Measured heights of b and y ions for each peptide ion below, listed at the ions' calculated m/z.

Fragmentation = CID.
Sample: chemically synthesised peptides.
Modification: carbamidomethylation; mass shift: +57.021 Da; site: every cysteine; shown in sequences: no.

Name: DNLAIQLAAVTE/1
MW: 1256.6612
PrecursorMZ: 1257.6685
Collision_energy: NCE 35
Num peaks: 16
414.198 1 b4
419.214 1 y4
490.251 1 y5
527.282 1 b5
603.335 1 y6
655.341 2 b6
731.393 2 y7
768.425 5 b7
839.462 10 b8
844.477 1 y8
910.499 36 b9
915.515 1 y9
1009.568 100 b10
1028.599 1 y10
1110.615 32 b11
1142.642 1 y11

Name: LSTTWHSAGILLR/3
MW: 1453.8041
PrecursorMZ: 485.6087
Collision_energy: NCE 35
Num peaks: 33
175.119 1 y1
201.123 9 b2
201.147 9 y3^2
257.689 1 y4^2
286.200 1 y5^2
288.203 2 y2
302.171 1 b3
321.719 1 y6^2
363.682 1 b6^2
365.235 1 y7^2
401.287 7 y3
403.219 1 b4
407.198 13 b7^2
433.764 3 y8^2
442.717 4 b8^2
471.227 2 b9^2
514.371 8 y4
526.804 10 y9^2
527.769 5 b10^2
571.393 6 y5
577.327 14 y10^2
589.298 1 b5
627.851 100 y11^2
642.430 1 y6
671.367 38 y12^2
726.357 1 b6
729.462 2 y7
813.389 1 b7
866.521 1 y8
884.426 1 b8
941.448 1 b9
1054.532 1 b10
1153.648 1 y10

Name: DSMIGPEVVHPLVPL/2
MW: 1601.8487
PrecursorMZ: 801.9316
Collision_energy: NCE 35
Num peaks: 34
229.155 12 y2
328.223 3 y3
334.107 7 b3
437.281 2 y8^2
441.307 3 y4
447.191 11 b4
504.212 10 b5
533.255 1 b10^2
538.360 6 y5
550.329 3 y10^2
601.265 3 b6
635.382 15 y12^2
638.324 4 b12^2
675.419 20 y6
687.858 16 b13^2
700.902 7 y13^2
730.308 9 b7
736.384 60 b14^2
744.418 14 y14^2
774.487 31 y7
829.376 9 b8
873.556 9 y8
928.444 19 b9
1002.598 2 y9
1065.503 8 b10
1099.651 35 y10
1156.672 61 y11
1162.556 1 b11
1269.757 5 y12
1275.640 5 b12
1374.709 100 b13
1400.797 1 y13
1471.761 1 b14
1487.829 1 y14

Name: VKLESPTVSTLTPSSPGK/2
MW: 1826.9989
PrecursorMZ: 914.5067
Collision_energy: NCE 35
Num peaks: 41
301.187 15 y3
341.255 4 b3
388.219 6 y4
444.245 2 y9^2
470.297 8 b4
471.269 2 b9^2
475.251 3 y5
537.295 1 y11^2
557.329 13 b5
572.304 72 y6
578.335 1 b11^2
636.346 4 y13^2
654.382 3 b6
673.352 32 y7
677.385 1 b13^2
679.862 2 y14^2
744.383 1 y15^2
755.430 5 b7
764.417 1 b15^2
786.436 12 y8
800.925 4 y16^2
812.943 2 b16^2
841.454 3 b17^2
854.498 32 b8
864.973 8 y17^2
887.483 20 y9
941.530 6 b9
974.515 58 y10
1042.578 6 b10
1073.584 9 y11
1155.662 19 b11
1174.631 7 y12
1256.710 56 b12
1271.684 100 y13
1353.762 1 b13
1358.716 53 y14
1440.794 3 b14
1487.759 24 y15
1527.826 21 b15
1600.843 25 y16
1681.901 1 b17

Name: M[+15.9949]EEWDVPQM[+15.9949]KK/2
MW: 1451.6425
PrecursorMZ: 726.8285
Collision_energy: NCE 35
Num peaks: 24
275.208 2 y2
277.085 9 b2
324.181 1 y5^2
406.128 21 b3
422.243 3 y3
431.229 1 y7^2
524.268 3 y8^2
550.302 2 y4
588.790 17 y9^2
592.207 9 b4
647.354 100 y5
653.311 2 y10^2
653.776 2 b10^2
707.234 42 b5
746.423 49 y6
806.303 30 b6
861.450 19 y7
903.355 1 b7
1031.414 1 b8
1047.529 18 y8
1176.572 6 y9
1178.449 3 b9
1305.614 1 y10
1306.544 2 b10

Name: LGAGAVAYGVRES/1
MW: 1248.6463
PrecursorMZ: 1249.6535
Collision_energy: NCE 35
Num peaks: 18
370.208 1 b5
391.194 3 y3
469.277 4 b6
490.262 3 y4
540.314 4 b7
547.283 7 y5
703.377 5 b8
710.347 12 y6
760.399 5 b9
781.384 13 y7
859.467 8 b10
880.452 8 y8
951.489 7 y9
1008.511 11 y10
1015.568 67 b11
1079.548 18 y11
1136.569 5 y12
1144.611 100 b12

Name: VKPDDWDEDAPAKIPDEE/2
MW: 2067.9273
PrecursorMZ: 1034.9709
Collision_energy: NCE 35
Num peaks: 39
392.130 2 y3
440.250 2 b4
485.248 1 y9^2
489.183 42 y4
555.277 6 b5
586.249 1 b10^2
602.267 11 y5
664.796 1 y12^2
670.294 1 b12^2
730.362 6 y6
734.341 2 b13^2
741.357 3 b6
790.883 8 b14^2
801.399 2 y7
815.349 1 y14^2
839.410 3 b15^2
856.384 10 b7
896.923 40 b16^2
898.452 28 y8
921.389 100 y16^2
961.444 20 b17^2
969.489 33 y9
985.426 9 b8
985.437 9 y17^2
1084.516 5 y10
1100.453 30 b9
1171.490 20 b10
1213.558 11 y11
1268.543 1 b11
1328.585 4 y12
1339.580 6 b12
1467.675 13 b13
1514.665 16 y13
1580.759 31 b14
1629.692 7 y14
1677.812 1 b15
1744.718 1 y15
1792.839 1 b16
1841.771 12 y16

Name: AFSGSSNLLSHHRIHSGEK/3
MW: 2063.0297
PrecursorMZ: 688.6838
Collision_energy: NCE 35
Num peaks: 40
219.113 2 b2
276.155 1 y2
279.138 1 y5^2
306.145 2 b3
333.177 1 y3
363.166 1 b4
420.209 1 y4
450.198 1 b5
482.260 3 y8^2
537.230 1 b6
550.789 2 y9^2
551.270 2 b11^2
557.268 2 y5
594.305 5 y10^2
619.799 1 b12^2
650.847 7 y11^2
651.273 7 b7
670.352 24 y6
697.850 1 b13^2
707.389 2 y12^2
754.392 1 b14^2
764.357 5 b8
764.411 5 y13^2
807.927 9 y14^2
822.921 3 b15^2
826.453 1 y7
851.443 11 y15^2
866.437 1 b16^2
877.441 1 b9
879.953 27 y16^2
894.948 2 b17^2
923.469 100 y17^2
959.469 5 b18^2
963.512 2 y8
964.473 2 b10
997.004 1 y18^2
1100.571 1 y9
1101.532 1 b11
1187.603 1 y10
1238.591 1 b12

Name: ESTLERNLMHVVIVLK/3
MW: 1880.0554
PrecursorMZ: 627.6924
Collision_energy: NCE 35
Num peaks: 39
217.082 3 b2
260.197 7 y2
286.213 3 y5^2
318.130 3 b3
358.682 5 b6^2
359.265 8 y3
404.276 45 y7^2
431.214 6 b4
469.796 23 y8^2
472.246 15 b8^2
472.349 15 y4
526.338 10 y9^2
537.766 49 b9^2
560.256 15 b5
571.418 63 y5
583.360 40 y10^2
606.296 100 b10^2
655.830 34 b11^2
661.410 10 y11^2
670.486 45 y6
705.364 41 b12^2
716.357 12 b6
725.932 31 y12^2
761.906 67 b13^2
782.474 22 y13^2
807.545 47 y7
811.440 65 b14^2
830.400 18 b7
832.998 54 y14^2
867.982 29 b15^2
876.514 26 y15^2
938.586 9 y8
943.484 7 b8
1051.670 2 y9
1074.525 23 b9
1165.713 1 y10
1211.584 1 b10
1310.652 1 b11
1409.721 1 b12

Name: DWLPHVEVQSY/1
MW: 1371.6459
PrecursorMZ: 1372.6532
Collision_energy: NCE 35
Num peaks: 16
397.172 1 y3
415.198 1 b3
496.240 1 y4
512.250 1 b4
625.283 2 y5
649.309 13 b5
724.351 3 y6
748.378 41 b6
861.410 15 y7
877.420 29 b7
958.463 100 y8
976.489 37 b8
1071.547 7 y9
1104.547 19 b9
1191.579 11 b10
1257.626 9 y10

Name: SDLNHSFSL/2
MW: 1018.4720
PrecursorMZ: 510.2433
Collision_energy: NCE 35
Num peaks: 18
203.066 8 b2
219.134 62 y2
316.150 4 b3
327.646 1 b6^2
366.202 6 y3
401.180 4 b7^2
409.214 21 y7^2
444.696 75 b8^2
453.234 6 y4
466.727 2 y8^2
567.252 9 b5
590.293 5 y5
654.284 13 b6
704.336 15 y6
801.353 100 b7
817.420 19 y7
888.385 77 b8
932.447 1 y8

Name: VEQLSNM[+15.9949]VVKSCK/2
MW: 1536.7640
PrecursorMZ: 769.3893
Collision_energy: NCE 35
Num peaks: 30
229.118 6 b2
307.143 19 y2
357.177 33 b3
394.175 72 y3
434.225 1 y7^2
470.261 13 b4
491.246 2 y8^2
522.270 78 y4
534.762 6 y9^2
557.293 8 b5
572.805 1 b10^2
591.305 19 y10^2
616.321 5 b11^2
621.339 38 y5
655.334 94 y11^2
671.336 6 b6
696.336 2 b12^2
719.855 33 y12^2
720.407 37 y6
818.371 10 b7
867.443 15 y7
917.440 34 b8
981.486 40 y8
1016.508 46 b9
1068.518 100 y9
1144.603 9 b10
1181.602 38 y10
1231.635 13 b11
1309.660 9 y11
1391.666 11 b12

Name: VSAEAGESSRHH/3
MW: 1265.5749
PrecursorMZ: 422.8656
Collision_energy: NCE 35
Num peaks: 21
147.071 1 y2^2
156.077 5 y1
187.108 8 b2
225.122 1 y3^2
258.145 1 b3
293.136 1 y2
312.154 3 y5^2
387.187 6 b4
405.186 27 y7^2
440.705 16 y8^2
458.225 3 b5
505.226 11 y9^2
515.246 2 b6
536.269 1 y4
540.745 100 y10^2
556.260 8 b11^2
584.260 82 y11^2
623.301 1 y5
644.289 1 b7
731.321 1 b8
752.343 1 y6